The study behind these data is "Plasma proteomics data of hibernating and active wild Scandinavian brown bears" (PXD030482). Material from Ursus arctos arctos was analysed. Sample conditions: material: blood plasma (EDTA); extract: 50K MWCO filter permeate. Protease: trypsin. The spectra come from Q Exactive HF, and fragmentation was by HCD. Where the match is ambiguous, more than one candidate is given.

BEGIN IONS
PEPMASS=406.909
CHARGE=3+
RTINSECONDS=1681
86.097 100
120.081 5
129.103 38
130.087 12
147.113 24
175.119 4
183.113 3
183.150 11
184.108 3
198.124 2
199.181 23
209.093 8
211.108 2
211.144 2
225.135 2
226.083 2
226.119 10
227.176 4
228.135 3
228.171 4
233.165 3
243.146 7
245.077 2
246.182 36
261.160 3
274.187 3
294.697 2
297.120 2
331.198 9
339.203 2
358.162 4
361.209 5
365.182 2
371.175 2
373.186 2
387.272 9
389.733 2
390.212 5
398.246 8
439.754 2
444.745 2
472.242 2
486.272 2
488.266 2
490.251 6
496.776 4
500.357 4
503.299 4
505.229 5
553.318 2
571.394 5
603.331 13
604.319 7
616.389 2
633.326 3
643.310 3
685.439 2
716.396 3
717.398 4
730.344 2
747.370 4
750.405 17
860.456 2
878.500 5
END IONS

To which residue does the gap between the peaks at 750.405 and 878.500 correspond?
Subtraction gives 128.095, which matches the residue mass of lysine (K) (128.095).

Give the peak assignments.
{"86.097": "Imm-L/I", "120.081": "Imm-F", "129.103": "y1-H2O", "130.087": "y1-NH3", "147.113": "y1", "199.181": "a2", "227.176": "b2", "228.135": "internal-LN", "228.171": "y2-H2O", "233.165": "internal-FL-CO", "243.146": "internal-NK", "245.077": "internal-ED", "246.182": "y2", "261.160": "internal-FL", "358.162": "internal-LED", "361.209": "y3", "390.212": "internal-NKF", "439.754": "y7^2", "472.242": "y4-H2O", "488.266": "y8-NH3^2", "490.251": "y4", "496.776": "y8^2", "503.299": "internal-LNKF", "505.229": "internal-FLED", "553.318": "y9^2", "603.331": "y5", "616.389": "b5", "750.405": "y6", "878.500": "y7"}

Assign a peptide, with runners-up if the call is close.
LLNKFLEDVK, 0.99

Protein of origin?
Serpin family A member 1 (SERPINA1, A0A452RLL8, Ursus americanus), residues 153 to 162 (other genes whose proteins hold it: 2).

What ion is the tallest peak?
The peak at m/z 86.097 is the ion Imm-L/I, which here means the immonium ion of leucine or isoleucine.